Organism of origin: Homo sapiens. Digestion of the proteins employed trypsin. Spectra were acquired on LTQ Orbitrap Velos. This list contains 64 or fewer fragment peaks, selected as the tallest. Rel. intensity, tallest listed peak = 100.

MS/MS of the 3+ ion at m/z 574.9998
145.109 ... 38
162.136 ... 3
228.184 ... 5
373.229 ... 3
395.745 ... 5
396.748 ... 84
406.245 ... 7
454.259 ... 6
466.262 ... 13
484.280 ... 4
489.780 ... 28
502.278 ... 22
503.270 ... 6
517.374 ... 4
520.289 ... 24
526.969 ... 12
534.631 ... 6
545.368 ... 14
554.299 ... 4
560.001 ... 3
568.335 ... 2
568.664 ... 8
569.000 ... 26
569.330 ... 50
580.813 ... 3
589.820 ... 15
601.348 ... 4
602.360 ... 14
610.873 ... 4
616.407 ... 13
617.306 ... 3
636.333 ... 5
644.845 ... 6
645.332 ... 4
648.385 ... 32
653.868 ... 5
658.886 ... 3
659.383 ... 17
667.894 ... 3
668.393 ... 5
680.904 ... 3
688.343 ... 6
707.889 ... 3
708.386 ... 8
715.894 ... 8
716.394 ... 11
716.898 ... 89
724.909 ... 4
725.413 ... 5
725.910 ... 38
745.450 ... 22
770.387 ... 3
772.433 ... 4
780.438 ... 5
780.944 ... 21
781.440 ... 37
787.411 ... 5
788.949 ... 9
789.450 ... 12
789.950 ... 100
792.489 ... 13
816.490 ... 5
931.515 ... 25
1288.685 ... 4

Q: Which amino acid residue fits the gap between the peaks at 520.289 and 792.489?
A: The residue mass of lysine (K) with an iTRAQ 4-plex tag is 272.197, which matches the gap of 272.200.

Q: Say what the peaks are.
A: 406.25 [y_2 +DK(+144.10)], 520.29 [y_3 +N], 792.49 [y_4 +K(+144.10)], 396.75 [y_4 2+], 454.26 [y_5 2+ +D], 489.78 [y_6 2+ +A], 554.30 [y_7 2+ +E], 589.82 [y_8 2+ +A], 484.28 [y_9 3+ +K(+144.10)], 545.37 [b_2 +(+144.10)-QK(+144.10)], 616.41 [b_3 +A], 745.45 [b_4 +E], 373.23 [b_4 2+], 816.49 [b_5 +A], 931.52 [b_6 +D], 466.26 [b_6 2+], 602.36 [b_7 2+ +K(+144.10)], 659.38 [b_8 2+ +N], 716.90 [b_9 2+ +D], 502.28 [y_3-H2O], 580.81 [y_8-H2O 2+], 707.89 [b_9-H2O 2+], 708.39 [b_9-NH3 2+], 517.37 [a_2], 569.00 [prec-H2O 3+], 569.33 [prec-NH3 3+], 617.31 [int. DK(+144.10)ND], 145.11 [tag ion]

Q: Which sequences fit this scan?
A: {"(+144.10)-QK(+144.10)AEADK(+144.10)NDK(+144.10)": 0.99}